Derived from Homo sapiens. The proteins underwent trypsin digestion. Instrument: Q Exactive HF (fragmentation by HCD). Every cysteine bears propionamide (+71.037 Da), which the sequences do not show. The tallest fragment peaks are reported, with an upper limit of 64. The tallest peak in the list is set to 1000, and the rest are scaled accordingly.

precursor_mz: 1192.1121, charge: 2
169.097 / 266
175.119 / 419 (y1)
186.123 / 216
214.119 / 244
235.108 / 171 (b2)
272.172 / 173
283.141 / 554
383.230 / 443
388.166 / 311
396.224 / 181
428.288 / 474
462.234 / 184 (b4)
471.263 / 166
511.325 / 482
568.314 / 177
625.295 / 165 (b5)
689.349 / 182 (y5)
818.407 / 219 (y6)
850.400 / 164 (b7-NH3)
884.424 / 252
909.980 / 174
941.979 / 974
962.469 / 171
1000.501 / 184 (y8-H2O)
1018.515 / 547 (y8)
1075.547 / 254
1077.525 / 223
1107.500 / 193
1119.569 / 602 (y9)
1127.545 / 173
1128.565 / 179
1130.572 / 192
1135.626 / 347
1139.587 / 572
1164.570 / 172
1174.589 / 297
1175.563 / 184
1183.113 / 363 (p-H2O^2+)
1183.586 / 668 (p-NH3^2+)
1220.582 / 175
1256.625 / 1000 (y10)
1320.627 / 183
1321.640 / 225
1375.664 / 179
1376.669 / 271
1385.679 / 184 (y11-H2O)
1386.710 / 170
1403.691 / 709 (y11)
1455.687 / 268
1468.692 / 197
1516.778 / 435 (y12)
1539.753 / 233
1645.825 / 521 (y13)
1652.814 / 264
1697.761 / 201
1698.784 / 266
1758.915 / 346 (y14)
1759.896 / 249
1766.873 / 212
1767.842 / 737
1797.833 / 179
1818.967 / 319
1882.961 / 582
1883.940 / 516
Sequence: YALNYLELFHTSIEQEKER
Confidence: 90%
Matched intensity: 34%
Stretches of unproven order: Y1-A2, L3-N4, S12-I13, Q15-E18